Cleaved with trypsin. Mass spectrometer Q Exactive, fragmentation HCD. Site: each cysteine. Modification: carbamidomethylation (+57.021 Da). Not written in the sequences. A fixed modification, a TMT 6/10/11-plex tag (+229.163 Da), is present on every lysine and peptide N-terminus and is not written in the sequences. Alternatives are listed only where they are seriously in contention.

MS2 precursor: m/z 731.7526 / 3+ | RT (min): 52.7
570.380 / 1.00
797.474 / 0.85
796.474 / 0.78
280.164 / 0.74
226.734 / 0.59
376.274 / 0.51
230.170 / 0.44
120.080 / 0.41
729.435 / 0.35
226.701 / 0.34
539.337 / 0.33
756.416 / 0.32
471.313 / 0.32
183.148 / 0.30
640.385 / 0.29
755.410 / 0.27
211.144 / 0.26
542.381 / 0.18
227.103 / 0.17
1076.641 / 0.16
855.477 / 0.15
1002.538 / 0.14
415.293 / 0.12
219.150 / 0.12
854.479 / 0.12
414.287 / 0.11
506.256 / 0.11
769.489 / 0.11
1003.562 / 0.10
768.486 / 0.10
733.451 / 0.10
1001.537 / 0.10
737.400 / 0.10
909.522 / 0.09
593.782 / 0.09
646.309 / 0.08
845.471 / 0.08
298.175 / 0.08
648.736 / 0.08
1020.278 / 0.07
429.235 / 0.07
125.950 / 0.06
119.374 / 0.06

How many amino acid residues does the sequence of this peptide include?
A total of 16 residues.

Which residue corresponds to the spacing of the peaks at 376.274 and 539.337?
The distance between the peaks is 163.063, which fits the residue mass of tyrosine (Y), 163.063.

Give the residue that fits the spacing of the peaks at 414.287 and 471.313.
The two peaks differ by 57.026; this matches glycine (G), residue mass 57.021.

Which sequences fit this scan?
- AIGVPEPLSVFVDTYK (confident)

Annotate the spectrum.
570.380 b4; 796.474 b6; 280.164 int(PLS-H2O); 376.274 y1; 230.170 intact tag; 120.080 imm(F); 539.337 y2; 471.313 b3; 183.148 int(PL-CO); 640.385 y3; 755.410 y4; 211.144 int(PL); 542.381 a4; 227.103 int(PE); 854.479 y5; 414.287 b2; 768.486 a6; 737.400 y4-H2O; 298.175 int(PLS)

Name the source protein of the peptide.
S-adenosylmethionine synthase 3 (METK3, Q9SJL8), residues 309 to 324.